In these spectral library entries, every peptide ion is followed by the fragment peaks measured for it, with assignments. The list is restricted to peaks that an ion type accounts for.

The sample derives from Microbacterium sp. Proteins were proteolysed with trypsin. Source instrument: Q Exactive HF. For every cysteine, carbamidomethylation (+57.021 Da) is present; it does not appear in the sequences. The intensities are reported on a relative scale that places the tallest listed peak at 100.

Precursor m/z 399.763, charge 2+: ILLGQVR
72.082 2 V immonium
86.097 100 L/I immonium
171.112 2 internal LG
175.119 9 y1
199.180 52 a2
227.176 19 b2
257.161 2 y2-NH3
299.173 2 internal LGQ
459.267 26 y4
572.351 56 y5
685.436 6 y6
Estimated probability: 0.99

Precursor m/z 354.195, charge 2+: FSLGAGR
86.097 21 L/I immonium
120.081 100 F immonium
175.119 10 y1
207.112 23 a2
235.109 9 b2
360.198 29 y4
473.282 32 y5
560.316 26 y6
Estimated probability: 0.99

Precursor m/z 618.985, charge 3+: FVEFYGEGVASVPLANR
136.076 4 Y immonium
175.119 9 y1
187.070 3 internal GE
219.149 24 a2
244.091 3 internal GEG
247.144 14 b2
272.134 3 y2-NH3
285.671 10 y5++
350.132 3 internal YGE
360.198 10 y3
376.185 5 b3
473.280 10 y4
553.311 4 y5-NH3
570.335 100 y5
756.441 17 y7
827.474 12 y8
929.400 5 b8
Estimated probability: 0.99